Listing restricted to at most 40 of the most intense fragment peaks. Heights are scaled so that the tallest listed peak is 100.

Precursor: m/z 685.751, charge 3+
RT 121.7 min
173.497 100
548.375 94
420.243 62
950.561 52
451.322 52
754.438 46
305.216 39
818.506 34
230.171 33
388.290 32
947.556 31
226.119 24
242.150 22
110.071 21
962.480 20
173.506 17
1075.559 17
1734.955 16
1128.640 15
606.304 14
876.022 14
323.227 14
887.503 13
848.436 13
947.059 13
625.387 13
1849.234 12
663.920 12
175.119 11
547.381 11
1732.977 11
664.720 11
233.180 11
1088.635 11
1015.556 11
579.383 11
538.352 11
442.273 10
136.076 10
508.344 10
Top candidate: (tmtpro)-N(deam)GELENIK(tmtpro)PK(tmtpro)
Chance of being right: 0.99
Mods: a TMTpro tag on the N-terminus, deamidation on N1, a TMTpro tag on K8 and a TMTpro tag on K10; Explained intensity: 41%; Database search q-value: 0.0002; Organism: Mus musculus
Fragment matches: 451.322: y1 | 548.375: y2 | 547.381: y4++ | 818.506: y9++ | 420.243: b1 | 606.304: b3 | 848.436: b5 | 962.480: b6 | 1075.559: b7 | 754.438: b8++ | 305.216: cleaved tag

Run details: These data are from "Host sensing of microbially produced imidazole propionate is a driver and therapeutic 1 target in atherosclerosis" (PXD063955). Sample species: Mus musculus. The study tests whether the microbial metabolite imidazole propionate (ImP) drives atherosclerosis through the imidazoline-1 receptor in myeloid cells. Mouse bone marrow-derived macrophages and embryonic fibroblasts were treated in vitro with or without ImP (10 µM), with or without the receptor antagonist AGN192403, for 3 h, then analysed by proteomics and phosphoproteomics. The proteins were cleaved with trypsin. Measured on Orbitrap Fusion (HCD).